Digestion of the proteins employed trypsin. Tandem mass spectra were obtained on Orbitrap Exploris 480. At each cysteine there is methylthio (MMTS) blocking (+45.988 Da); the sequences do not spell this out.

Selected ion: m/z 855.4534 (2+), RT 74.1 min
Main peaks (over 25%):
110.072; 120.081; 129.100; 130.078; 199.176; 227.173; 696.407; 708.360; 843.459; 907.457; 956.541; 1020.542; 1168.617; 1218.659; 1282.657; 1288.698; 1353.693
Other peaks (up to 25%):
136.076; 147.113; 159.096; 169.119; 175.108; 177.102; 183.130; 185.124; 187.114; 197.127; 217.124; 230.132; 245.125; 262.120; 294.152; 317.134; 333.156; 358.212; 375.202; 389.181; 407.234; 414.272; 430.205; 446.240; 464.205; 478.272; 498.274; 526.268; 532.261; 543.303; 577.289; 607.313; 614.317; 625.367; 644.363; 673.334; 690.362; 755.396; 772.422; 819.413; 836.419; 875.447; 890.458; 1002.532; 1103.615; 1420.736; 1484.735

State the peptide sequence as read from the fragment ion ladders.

Neutral precursor mass: 1708.892 Da, from m/z 855.4534 at charge 2+.

Beginning at water plus a proton (19.018), read the y ions from the C-terminus:
y1 147.113: +128.095 = K
y2 294.152: +147.039 = M(+15.99)
y3 407.234: +113.082 = L/I
y4 478.272: +71.038 = A
y5 607.313: +129.041 = E
y6 708.360: +101.047 = T
y7 836.419: +128.059 = Q
y8 907.457: +71.038 = A
y9 1020.542: +113.085 = L/I
Interval from the last y ion to the full peptide (MH+): 689.36 = a gap, not read here

For the b series, read from the N-terminus and start from a proton (1.007):
b2 227.173: +226.166 = perhaps L/I + L/I
b3 358.212: +131.039 = M
b5 543.303: +185.091 = a mass that would fit A + N, or G + Q
b6 690.362: +147.059 = F
b? 1002.532: +312.170 = a gap, not read here

So far the sequence reads [gap 226.166]M[gap 185.091]FLAQTEALM(ox)K, with masses in place of the unread parts. L = Leu or Ile.

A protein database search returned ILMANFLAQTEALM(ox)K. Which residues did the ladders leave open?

226.166: IL, 226.168 by calculation
185.091: AN, 185.080 by calculation
Calculated mass 1708.889 Da; observed 1708.892 Da.

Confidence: confident
Ions assigned:
ion	m/z
y1	147.113
y2	294.152
y3	407.234
y4	478.272
y5	607.313
y6	708.360
y7	836.419
y8	907.457
y9	1020.542
b2	227.173
b3	358.212
b5	543.303
b6	690.362
b9	1002.532
y4-CH4SO	414.272
y6-CH4SO	644.363
y7-CH4SO	772.422
y8-CH4SO	843.459
y9-CH4SO	956.541
y10-CH4SO	1103.615
y12-CH4SO	1288.698
b5-NH3	526.268
b6-NH3	673.334
ANF internal	333.156
NFL internal	375.202
ANFL internal	446.240
immonium F	120.081